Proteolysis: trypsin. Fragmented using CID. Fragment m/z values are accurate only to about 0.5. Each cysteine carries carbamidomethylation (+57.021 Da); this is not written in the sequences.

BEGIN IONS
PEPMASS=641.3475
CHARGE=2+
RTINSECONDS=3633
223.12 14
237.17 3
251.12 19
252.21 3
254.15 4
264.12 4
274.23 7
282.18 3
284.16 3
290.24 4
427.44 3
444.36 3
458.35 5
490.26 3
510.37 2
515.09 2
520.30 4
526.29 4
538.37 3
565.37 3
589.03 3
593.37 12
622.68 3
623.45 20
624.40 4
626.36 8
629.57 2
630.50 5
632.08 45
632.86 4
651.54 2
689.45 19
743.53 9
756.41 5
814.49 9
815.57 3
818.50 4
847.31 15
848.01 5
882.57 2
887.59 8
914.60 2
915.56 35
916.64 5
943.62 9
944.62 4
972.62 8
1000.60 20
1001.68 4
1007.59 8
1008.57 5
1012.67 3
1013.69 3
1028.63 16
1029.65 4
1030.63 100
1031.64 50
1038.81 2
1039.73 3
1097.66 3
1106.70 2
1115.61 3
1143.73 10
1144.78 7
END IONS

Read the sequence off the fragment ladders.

Precursor m/z 641.3475, charge 2+, neutral mass 1280.680 Da.

Reading from the C-terminal end, the y series starts at water plus a proton (19.018):
y? 282.18: +263.16 = residues left unassigned
y? 526.29: +244.11 = a gap that could be D + E, or F + P, or L/I + M, or M(+15.99) + P
y? 689.45: +163.16 = Y
y? 818.50: +129.05 = E
y? 915.56: +97.06 = P
y? 1028.63: +113.07 = L/I
Last y ion to whole peptide (MH+): 253.06 = a gap that could be P + R

Beginning at a proton (1.007), read the b ions from the N-terminus:
b2 254.15: +253.14 = a gap that could be P + R
b? 593.37: +339.22 = residues left unassigned
b? 756.41: +163.04 = Y
b? 887.59: +131.18 = M
b? 1000.60: +113.01 = L/I
b? 1097.66: +97.06 = P
What remains between the final b ion and the whole peptide (MH+, less water)? 166.02 = residues left unassigned

Sequence with mass gaps: <253.14>LPEYMLP<166.02>. Any L could be I.

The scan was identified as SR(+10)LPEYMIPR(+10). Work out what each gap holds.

253.14 = SR(+10) (calculated 253.141)
166.02 = R(+10) (calculated 166.109)
The whole peptide comes to 1280.681 Da, against 1280.680 measured.

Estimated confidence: 0.99
Matched peaks: 237.17 (b2-NH3+); 254.15 (b2+); 282.18 (y2+); 458.35 (y7++); 526.29 (y4+); 565.37 (a5+); 593.37 (b5+); 632.08 (parent-H2O++); 689.45 (y5+); 756.41 (b6+); 818.50 (y6+); 887.59 (b7+); 915.56 (y7+); 916.64 (y7+ isotope); 972.62 (a8+); 1000.60 (b8+); 1001.68 (b8+ isotope); 1028.63 (y8+); 1029.65 (y8+ isotope); 1097.66 (b9+)